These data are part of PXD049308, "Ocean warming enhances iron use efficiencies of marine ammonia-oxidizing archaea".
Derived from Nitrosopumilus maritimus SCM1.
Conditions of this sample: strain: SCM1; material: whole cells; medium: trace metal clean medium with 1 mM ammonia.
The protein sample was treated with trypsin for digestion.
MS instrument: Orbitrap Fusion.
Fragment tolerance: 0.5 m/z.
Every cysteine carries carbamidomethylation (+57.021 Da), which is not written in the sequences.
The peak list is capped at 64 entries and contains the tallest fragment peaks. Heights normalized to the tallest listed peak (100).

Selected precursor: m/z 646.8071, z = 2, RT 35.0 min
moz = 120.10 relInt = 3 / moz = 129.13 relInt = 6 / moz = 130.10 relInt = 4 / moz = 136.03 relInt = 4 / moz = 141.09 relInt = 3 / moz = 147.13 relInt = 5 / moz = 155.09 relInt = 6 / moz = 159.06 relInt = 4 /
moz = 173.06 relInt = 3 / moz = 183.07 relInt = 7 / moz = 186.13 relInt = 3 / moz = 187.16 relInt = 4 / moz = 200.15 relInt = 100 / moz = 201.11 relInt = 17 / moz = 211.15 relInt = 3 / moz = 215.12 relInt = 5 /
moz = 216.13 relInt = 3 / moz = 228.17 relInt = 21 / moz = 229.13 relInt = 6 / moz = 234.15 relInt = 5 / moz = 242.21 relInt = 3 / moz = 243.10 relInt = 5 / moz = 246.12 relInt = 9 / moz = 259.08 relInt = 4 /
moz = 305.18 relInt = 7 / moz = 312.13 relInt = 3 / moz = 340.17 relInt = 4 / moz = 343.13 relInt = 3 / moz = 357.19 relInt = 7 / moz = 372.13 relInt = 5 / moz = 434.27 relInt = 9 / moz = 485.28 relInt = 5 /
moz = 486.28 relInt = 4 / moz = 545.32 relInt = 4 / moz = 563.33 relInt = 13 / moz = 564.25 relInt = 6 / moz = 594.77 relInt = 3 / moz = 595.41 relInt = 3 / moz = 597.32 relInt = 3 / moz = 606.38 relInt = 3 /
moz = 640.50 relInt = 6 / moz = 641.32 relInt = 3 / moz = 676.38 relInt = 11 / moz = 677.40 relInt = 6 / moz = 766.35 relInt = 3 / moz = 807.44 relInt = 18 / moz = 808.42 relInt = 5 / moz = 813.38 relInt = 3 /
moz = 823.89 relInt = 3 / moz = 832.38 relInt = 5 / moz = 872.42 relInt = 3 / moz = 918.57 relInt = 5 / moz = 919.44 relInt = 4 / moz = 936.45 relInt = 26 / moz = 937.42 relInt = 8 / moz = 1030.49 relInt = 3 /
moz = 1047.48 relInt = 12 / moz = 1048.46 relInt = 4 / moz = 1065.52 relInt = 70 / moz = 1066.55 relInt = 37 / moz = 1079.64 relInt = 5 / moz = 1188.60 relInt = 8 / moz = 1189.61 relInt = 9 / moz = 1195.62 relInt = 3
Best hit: NIEEMIEEASK 99%
Mods: none; Molecular formula: C53H89N13O22S; Precursor error: +2.4 ppm; Protein match: A-type ATP synthase subunit D (atpD, A9A2Q8); Position in protein: 41-51; Species: Nitrosopumilus maritimus; Observed mass: 1291.600 Da
What each peak is:
200.15 a2
1065.52 y9
1066.55 y9 13C
936.45 y8
228.17 b2
807.44 y7
563.33 y5
1047.48 y9-H2O
676.38 y6
434.27 y4
937.42 y8 13C
357.19 b3
305.18 y3
564.25 y5 13C
129.13 y1-H2O
677.40 y6 13C
808.42 y7 13C
234.15 y2
147.13 y1
545.32 y5-H2O
340.17 b3-NH3
486.28 b4
211.15 b2-NH3